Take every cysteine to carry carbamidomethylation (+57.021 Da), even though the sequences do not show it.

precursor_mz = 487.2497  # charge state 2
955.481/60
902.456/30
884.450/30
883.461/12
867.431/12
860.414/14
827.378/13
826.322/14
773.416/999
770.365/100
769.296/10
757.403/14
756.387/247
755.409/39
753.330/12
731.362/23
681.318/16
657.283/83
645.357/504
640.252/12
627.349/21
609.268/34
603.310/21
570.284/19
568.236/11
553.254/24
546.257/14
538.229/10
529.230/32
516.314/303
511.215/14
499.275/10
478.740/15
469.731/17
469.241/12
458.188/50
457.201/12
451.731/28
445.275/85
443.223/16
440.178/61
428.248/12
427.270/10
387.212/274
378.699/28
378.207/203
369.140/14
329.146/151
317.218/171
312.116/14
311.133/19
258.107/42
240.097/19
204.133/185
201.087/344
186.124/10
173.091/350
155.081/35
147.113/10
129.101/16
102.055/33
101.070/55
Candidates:
- AEQEAQIGK, 0.99
PTMs: none
Monoisotopic mass: 972.4876 Da
Precursor mass error: -2.8 ppm
Bonds covered: 8 of 8
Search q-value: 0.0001
What each peak is:
955.481/60 n/a
902.456/30 y8
884.450/30 y8-H2O
883.461/12 n/a
867.431/12 n/a
860.414/14 n/a
827.378/13 n/a
826.322/14 n/a
773.416/999 y7
770.365/100 b7
769.296/10 n/a
757.403/14 n/a
756.387/247 y7-NH3
755.409/39 y7-H2O
753.330/12 n/a
731.362/23 n/a
681.318/16 n/a
657.283/83 b6
645.357/504 y6
640.252/12 b6-NH3
627.349/21 y6-H2O
609.268/34 n/a
603.310/21 n/a
570.284/19 n/a
568.236/11 n/a
553.254/24 n/a
546.257/14 n/a
538.229/10 n/a
529.230/32 b5
516.314/303 y5
511.215/14 b5-H2O
499.275/10 n/a
478.740/15 precursor-NH3^2
469.731/17 n/a
469.241/12 n/a
458.188/50 b4
457.201/12 internal QEAQ
451.731/28 y8^2
445.275/85 y4
443.223/16 y8-NH3^2
440.178/61 b4-H2O
428.248/12 y4-NH3
427.270/10 n/a
387.212/274 y7^2
378.699/28 y7-NH3^2
378.207/203 y7-H2O^2
369.140/14 n/a
329.146/151 b3
317.218/171 y3
312.116/14 b3-NH3
311.133/19 b3-H2O
258.107/42 internal EQ
240.097/19 internal EQ-H2O
204.133/185 y2
201.087/344 b2
186.124/10 y2-H2O
173.091/350 a2
155.081/35 n/a
147.113/10 y1
129.101/16 y1-H2O
102.055/33 immonium E
101.070/55 immonium Q

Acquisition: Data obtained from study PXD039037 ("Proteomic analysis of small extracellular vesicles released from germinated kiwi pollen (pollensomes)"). The sample material stems from Actinidia chinensis. Sample details: material: extracellular vesicles from pollen; treatment: germinated pollen; medium: germination medium (10% sucrose, boric acid, calcium nitrate). Proteolytic enzyme: trypsin. The mass spectrometer was TripleTOF 6600.